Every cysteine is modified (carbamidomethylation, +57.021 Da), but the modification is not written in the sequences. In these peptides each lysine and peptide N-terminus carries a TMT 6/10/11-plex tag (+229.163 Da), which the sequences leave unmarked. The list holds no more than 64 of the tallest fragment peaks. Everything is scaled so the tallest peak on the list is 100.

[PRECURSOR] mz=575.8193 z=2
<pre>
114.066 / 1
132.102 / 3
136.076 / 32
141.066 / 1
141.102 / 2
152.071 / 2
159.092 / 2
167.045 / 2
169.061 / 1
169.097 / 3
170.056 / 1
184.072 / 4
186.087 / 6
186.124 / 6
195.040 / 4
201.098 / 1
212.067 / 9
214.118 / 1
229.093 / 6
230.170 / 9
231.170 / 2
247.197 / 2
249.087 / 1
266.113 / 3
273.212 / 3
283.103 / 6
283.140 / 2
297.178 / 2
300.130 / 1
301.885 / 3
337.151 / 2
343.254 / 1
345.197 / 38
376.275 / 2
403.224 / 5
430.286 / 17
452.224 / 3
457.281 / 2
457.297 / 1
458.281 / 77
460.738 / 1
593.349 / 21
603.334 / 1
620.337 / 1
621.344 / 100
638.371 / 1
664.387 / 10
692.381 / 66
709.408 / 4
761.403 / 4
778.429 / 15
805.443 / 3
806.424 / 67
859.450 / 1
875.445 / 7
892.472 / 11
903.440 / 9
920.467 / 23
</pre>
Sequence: DLYANNVL - very high
Mods: only the fixed ones
Chemical formula: C49[13C]4H84N11[15N]O16
Explained intensity: 85%
Bond coverage: 7 of 7
Measured neutral mass: 1149.624 Da
Peak identities: 132.102 [y_1], 136.076 [immonium Y], 186.087 [int(AN)], 186.124 [int(NV-CO)], 201.098 [int(NN-CO)], 214.118 [int(NV)], 229.093 [int(NN)], 230.170 [tag ion], 231.170 [y_2], 300.130 [int(ANN)], 345.197 [b_1], 430.286 [a_2], 458.281 [b_2], 593.349 [a_3], 603.334 [b_3-H2O], 621.344 [b_3], 664.387 [a_4], 692.381 [b_4], 778.429 [a_5], 806.424 [b_5], 892.472 [a_6], 903.440 [b_6-NH3], 920.467 [b_6]

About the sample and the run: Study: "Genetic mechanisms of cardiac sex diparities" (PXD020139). The sample originates from Mus musculus. Cleavage enzyme: trypsin. Acquired on Q Exactive HF with HCD.